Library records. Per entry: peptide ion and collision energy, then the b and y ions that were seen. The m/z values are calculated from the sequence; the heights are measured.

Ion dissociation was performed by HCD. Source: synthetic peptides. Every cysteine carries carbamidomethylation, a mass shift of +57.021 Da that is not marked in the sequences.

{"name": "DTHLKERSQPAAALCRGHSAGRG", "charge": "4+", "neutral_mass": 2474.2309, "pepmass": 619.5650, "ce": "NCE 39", "ms2": [[217.082, 0.18, "b2"], [354.141, 0.29, "b3"], [571.286, 0.12, "y11(2+)"], [584.633, 0.20, "y17(3+)"], [606.804, 0.21, "y12(2+)"], [627.647, 0.13, "y18(3+)"], [642.323, 0.24, "y13(2+)"], [670.345, 1.00, "y19(3+)"], [690.849, 0.48, "y14(2+)"], [708.040, 0.94, "y20(3+)"], [753.726, 0.25, "y21(3+)"]]}

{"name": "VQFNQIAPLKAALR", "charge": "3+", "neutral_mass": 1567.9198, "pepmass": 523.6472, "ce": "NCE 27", "ms2": [[175.119, 0.01, "y1"], [228.134, 0.26, "b2"], [279.690, 0.01, "y5(2+)"], [288.203, 0.01, "y2"], [359.240, 0.01, "y3"], [375.203, 0.02, "b3"], [384.758, 0.07, "y7(2+)"], [420.277, 0.07, "y8(2+)"], [430.277, 0.03, "y4"], [476.819, 0.04, "y9(2+)"], [489.246, 0.01, "b4"], [540.848, 0.05, "y10(2+)"], [558.372, 0.02, "y5"], [597.870, 0.16, "y11(2+)"], [617.304, 0.02, "b5"], [671.404, 1.00, "y12(2+)"], [730.388, 0.01, "b6"], [735.433, 0.11, "y13(2+)"], [768.509, 0.14, "y7"], [801.425, 0.01, "b7"], [839.546, 0.10, "y8"], [952.630, 0.03, "y9"], [1080.689, 0.01, "y10"]]}

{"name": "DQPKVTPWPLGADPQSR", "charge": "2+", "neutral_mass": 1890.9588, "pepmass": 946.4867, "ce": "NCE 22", "ms2": [[175.119, 0.04, "y1"], [244.093, 0.07, "b2"], [469.241, 0.06, "b4"], [487.262, 0.92, "y4"], [568.309, 0.31, "b5"], [669.357, 0.27, "b6"], [730.348, 0.04, "y7"], [824.944, 1.00, "y15(2+)"], [888.973, 0.84, "y16(2+)"], [940.485, 0.16, "y9"], [952.489, 0.07, "b8"], [1223.617, 0.31, "y11"], [1324.664, 0.22, "y12"], [1405.711, 0.28, "b13"]]}

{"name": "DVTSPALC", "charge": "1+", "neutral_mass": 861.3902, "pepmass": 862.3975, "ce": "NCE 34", "ms2": [[179.048, 0.64, "y1"], [215.103, 0.19, "b2"], [292.133, 0.83, "y2"], [316.150, 0.10, "b3"], [363.170, 0.11, "y3"], [403.182, 0.09, "b4"], [460.222, 1.00, "y4"], [500.235, 0.04, "b5"], [547.254, 0.11, "y5"], [571.272, 0.08, "b6"], [684.356, 0.04, "b7"], [747.371, 0.03, "y7"]]}

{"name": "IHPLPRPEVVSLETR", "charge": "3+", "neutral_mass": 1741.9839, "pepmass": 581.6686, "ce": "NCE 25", "ms2": [[175.119, 0.01, "y1"], [251.150, 0.24, "b2"], [276.167, 0.02, "y2"], [348.203, 0.01, "b3"], [357.724, 0.01, "b6(2+)"], [461.287, 0.01, "b4"], [470.772, 0.01, "b8(2+)"], [515.282, 0.01, "y9(2+)"], [518.293, 0.01, "y4"], [569.840, 0.01, "b10(2+)"], [605.325, 0.01, "y5"], [613.356, 0.01, "b11(2+)"], [641.859, 0.01, "y11(2+)"], [698.401, 0.01, "y12(2+)"], [704.394, 0.01, "y6"], [734.420, 0.01, "b13(2+)"], [746.928, 1.00, "y13(2+)"], [803.462, 0.01, "y7"], [815.457, 0.01, "y14(2+)"], [1029.557, 0.01, "y9"]]}

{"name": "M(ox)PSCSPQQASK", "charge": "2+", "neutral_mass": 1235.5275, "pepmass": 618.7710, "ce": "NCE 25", "ms2": [[147.113, 0.09, "y1"], [234.145, 0.48, "y2"], [245.095, 0.81, "b2"], [305.182, 0.31, "y3"], [433.241, 0.18, "y4"], [496.727, 0.18, "y9(2+)"], [545.253, 0.14, "y10(2+)"], [579.190, 0.14, "b5"], [658.352, 1.00, "y6"], [745.384, 0.57, "y7"], [905.415, 0.68, "y8"], [992.447, 0.73, "y9"], [1003.397, 0.14, "b9"], [1089.499, 0.15, "y10"]]}

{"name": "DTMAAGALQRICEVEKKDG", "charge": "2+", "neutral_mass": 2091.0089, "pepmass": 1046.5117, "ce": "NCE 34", "ms2": [[217.082, 0.43, "b2"], [319.161, 1.00, "y3"], [348.122, 0.41, "b3"], [419.159, 0.57, "b4"], [447.256, 0.84, "y4"], [547.218, 0.15, "b6"], [576.299, 0.24, "y5"], [618.255, 0.14, "b7"], [675.367, 0.14, "y6"], [951.482, 0.64, "b17(2+)"], [988.998, 0.43, "y18(2+)"], [1008.996, 0.45, "b18(2+)"], [1015.499, 0.25, "b10"], [1128.583, 0.21, "b11"], [1417.656, 0.33, "b13"]]}

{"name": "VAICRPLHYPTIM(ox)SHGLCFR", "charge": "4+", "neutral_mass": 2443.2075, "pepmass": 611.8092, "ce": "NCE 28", "ms2": [[171.113, 0.19, "b2"], [175.119, 0.05, "y1"], [284.197, 0.03, "b3"], [395.195, 0.02, "y6(2+)"], [445.550, 0.10, "y11(3+)"], [474.266, 0.64, "b8(2+)"], [482.218, 0.04, "y3"], [499.904, 0.04, "y12(3+)"], [512.229, 0.04, "y8(2+)"], [545.590, 0.05, "y13(3+)"], [555.797, 0.39, "b9(2+)"], [568.771, 0.08, "y9(2+)"], [583.285, 0.03, "y14(3+)"], [595.302, 0.05, "y4"], [598.304, 0.04, "b15(3+)"], [604.324, 0.03, "b10(2+)"], [619.294, 0.07, "y10(2+)"], [652.324, 0.18, "y5"], [667.821, 1.00, "y11(2+)"], [697.381, 0.02, "b6"], [711.390, 0.03, "b12(2+)"], [721.013, 0.19, "y17(3+)"], [749.352, 0.22, "y12(2+)"], [758.708, 0.41, "y18(3+)"], [782.387, 0.33, "y19(3+)"], [789.382, 0.06, "y6"], [810.465, 0.09, "b7"], [817.882, 0.04, "y13(2+)"], [876.414, 0.04, "y7"], [947.524, 0.09, "b8"], [1023.450, 0.03, "y8"], [1110.588, 0.04, "b9"]]}

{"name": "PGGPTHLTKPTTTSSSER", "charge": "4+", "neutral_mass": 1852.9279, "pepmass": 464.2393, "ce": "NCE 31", "ms2": [[155.081, 0.13, "b2"], [175.119, 0.17, "y1"], [212.103, 0.09, "b3"], [239.616, 0.04, "y4(2+)"], [274.135, 0.44, "b6(2+)"], [283.132, 0.04, "y5(2+)"], [304.162, 0.06, "y2"], [309.156, 0.02, "b4"], [330.677, 0.09, "b7(2+)"], [333.656, 0.03, "y6(2+)"], [363.201, 0.04, "b11(3+)"], [381.201, 0.07, "b8(2+)"], [391.194, 0.23, "y3"], [396.884, 0.03, "b12(3+)"], [410.203, 0.13, "b5"], [430.566, 0.03, "b13(3+)"], [445.248, 0.10, "b9(2+)"], [478.226, 0.49, "y4"], [482.251, 0.10, "y13(3+)"], [483.230, 0.16, "y9(2+)"], [493.775, 0.03, "b10(2+)"], [547.262, 0.30, "b6"], [565.258, 1.00, "y5"], [567.292, 0.16, "y16(3+)"], [586.299, 0.54, "y17(3+)"], [594.822, 0.05, "b12(2+)"], [597.802, 0.06, "y11(2+)"], [645.346, 0.04, "b13(2+)"], [654.344, 0.17, "y12(2+)"], [660.346, 0.06, "b7"], [666.305, 0.49, "y6"], [722.873, 0.04, "y13(2+)"], [761.394, 0.06, "b8"], [767.353, 0.22, "y7"], [868.401, 0.10, "y8"], [965.453, 0.26, "y9"]]}

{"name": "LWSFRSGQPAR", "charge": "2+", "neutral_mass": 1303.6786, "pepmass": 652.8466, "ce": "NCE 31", "ms2": [[175.119, 1.00, "y1"], [300.171, 0.37, "b2"], [343.209, 0.23, "y3"], [387.203, 0.10, "b3"], [459.749, 0.07, "y8(2+)"], [471.267, 0.04, "y4"], [503.265, 0.10, "y9(2+)"], [528.289, 0.14, "y5"], [530.272, 0.03, "b9(2+)"], [596.305, 0.13, "y10(2+)"], [615.321, 0.41, "y6"], [690.372, 0.22, "b5"], [834.426, 0.04, "b7"], [962.484, 0.51, "b8"], [1005.522, 0.05, "y9"], [1130.574, 0.44, "b10"]]}

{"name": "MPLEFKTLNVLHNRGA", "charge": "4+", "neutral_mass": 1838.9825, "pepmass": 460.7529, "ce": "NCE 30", "ms2": [[277.643, 0.17, "y5(2+)"], [417.220, 0.25, "y4"], [440.741, 0.13, "y8(2+)"], [457.261, 0.13, "y12(3+)"], [497.283, 0.11, "y9(2+)"], [500.276, 0.06, "y13(3+)"], [537.970, 0.20, "y14(3+)"], [547.807, 0.25, "y10(2+)"], [554.279, 0.72, "y5"], [570.321, 1.00, "y15(3+)"], [611.854, 0.28, "y11(2+)"], [667.363, 0.39, "y6"], [685.389, 0.33, "y12(2+)"], [749.910, 0.40, "y13(2+)"], [806.452, 0.24, "y14(2+)"], [880.475, 0.09, "y8"]]}